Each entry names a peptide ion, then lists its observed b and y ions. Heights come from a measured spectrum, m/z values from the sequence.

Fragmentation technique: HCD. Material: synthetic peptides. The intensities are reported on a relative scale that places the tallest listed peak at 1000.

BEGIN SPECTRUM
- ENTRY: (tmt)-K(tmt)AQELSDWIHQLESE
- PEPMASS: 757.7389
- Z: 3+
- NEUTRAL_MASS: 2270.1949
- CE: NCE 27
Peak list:
[148.060,29] <y1>
[235.092,143] <y2>
[364.135,29] <y3>
[393.766,57] <b3(2+)>
[458.287,143] <b4(2+)>
[477.219,57] <y4>
[514.829,114] <b5(2+)>
[558.345,57] <b6(2+)>
[605.278,171] <y5>
[615.858,685] <b7(2+)>
[708.898,543] <b8(2+)>
[742.337,314] <y6>
[743.346,86] <y12(2+)>
[765.440,1000] <b9(2+)>
[833.969,429] <b10(2+)>
[897.999,114] <b11(2+)>
[954.541,29] <b12(2+)>
[1019.062,29] <b13(2+)>
[1041.500,29] <y8>
END SPECTRUM

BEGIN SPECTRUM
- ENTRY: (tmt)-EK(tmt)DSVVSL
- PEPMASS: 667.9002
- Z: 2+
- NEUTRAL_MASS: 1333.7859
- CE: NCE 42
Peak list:
[132.102,59] <y1>
[219.134,141] <y2>
[359.213,94] <b1>
[459.768,1000] <b4(2+)>
[509.303,506] <b5(2+)>
[558.837,188] <b6(2+)>
[602.353,59] <b7(2+)>
[831.498,82] <b3>
[918.530,71] <b4>
[976.588,12] <y7>
[1017.598,35] <b5>
END SPECTRUM

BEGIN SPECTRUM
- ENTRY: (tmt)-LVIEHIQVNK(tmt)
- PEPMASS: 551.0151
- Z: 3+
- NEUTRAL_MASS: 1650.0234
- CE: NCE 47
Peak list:
[343.254,630] <b1>
[376.276,240] <y1>
[411.258,270] <b5(2+)>
[442.323,1000] <b2>
[490.319,370] <y2>
[555.407,610] <b3>
[589.387,200] <y3>
[684.449,880] <b4>
[717.446,100] <y4>
[821.508,50] <b5>
[830.530,30] <y5>
END SPECTRUM

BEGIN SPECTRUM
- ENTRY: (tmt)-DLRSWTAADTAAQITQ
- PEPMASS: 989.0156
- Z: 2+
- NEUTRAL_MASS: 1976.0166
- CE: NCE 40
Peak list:
[147.076,400] <y1>
[248.124,400] <y2>
[345.197,390] <b1>
[361.208,10] <y3>
[458.281,50] <b2>
[565.811,90] <b8(2+)>
[614.382,40] <b3>
[623.325,1000] <b9(2+)>
[673.849,430] <b10(2+)>
[709.367,320] <b11(2+)>
[744.886,160] <b12(2+)>
[808.915,70] <b13(2+)>
[988.541,10] <b6>
[1059.578,20] <b7>
[1090.537,10] <y11>
[1130.616,30] <b8>
[1245.642,180] <b9>
[1346.690,20] <b10>
[1417.727,20] <b11>
[1488.764,40] <b12>
[1616.823,10] <b13>
END SPECTRUM

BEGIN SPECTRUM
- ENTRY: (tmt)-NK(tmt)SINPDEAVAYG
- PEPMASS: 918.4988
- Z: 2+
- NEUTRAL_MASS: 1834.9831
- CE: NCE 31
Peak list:
[239.103,70] <y2>
[310.140,20] <y3>
[556.845,20] <b6(2+)>
[614.359,340] <b7(2+)>
[678.880,480] <b8(2+)>
[714.398,1000] <b9(2+)>
[763.933,580] <b10(2+)>
[788.503,20] <b3>
[799.451,430] <b11(2+)>
[880.983,30] <b12(2+)>
[901.587,30] <b4>
[1015.630,90] <b5>
[1227.710,10] <b7>
[1356.752,10] <b8>
[1427.789,20] <b9>
END SPECTRUM

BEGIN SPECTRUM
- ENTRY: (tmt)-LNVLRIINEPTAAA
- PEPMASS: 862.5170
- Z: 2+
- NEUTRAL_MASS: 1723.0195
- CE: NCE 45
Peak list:
[161.092,167] <y2>
[343.254,449] <b1>
[430.230,90] <y5>
[457.297,756] <b2>
[526.363,51] <b7(2+)>
[556.366,1000] <b3>
[583.385,256] <b8(2+)>
[647.906,333] <b9(2+)>
[669.450,500] <b4>
[696.432,167] <b10(2+)>
[746.956,90] <b11(2+)>
[825.551,128] <b5>
[1051.719,38] <b7>
[1165.762,90] <b8>
[1294.804,77] <b9>
[1381.780,64] <y13>
END SPECTRUM

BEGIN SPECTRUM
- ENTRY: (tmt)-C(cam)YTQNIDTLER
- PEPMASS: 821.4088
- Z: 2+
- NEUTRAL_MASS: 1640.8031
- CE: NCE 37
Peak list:
[175.119,710] <y1>
[304.162,60] <y2>
[390.201,500] <b1>
[417.246,90] <y3>
[518.293,1000] <y4>
[553.264,240] <b2>
[633.320,80] <y5>
[654.312,260] <b3>
[746.404,60] <y6>
[782.370,310] <b4>
[860.447,110] <y7>
[896.413,470] <b5>
[988.506,80] <y8>
[1009.497,110] <b6>
[1089.553,140] <y9>
[1124.524,370] <b7>
[1225.572,90] <b8>
[1252.617,190] <y10>
[1338.656,20] <b9>
END SPECTRUM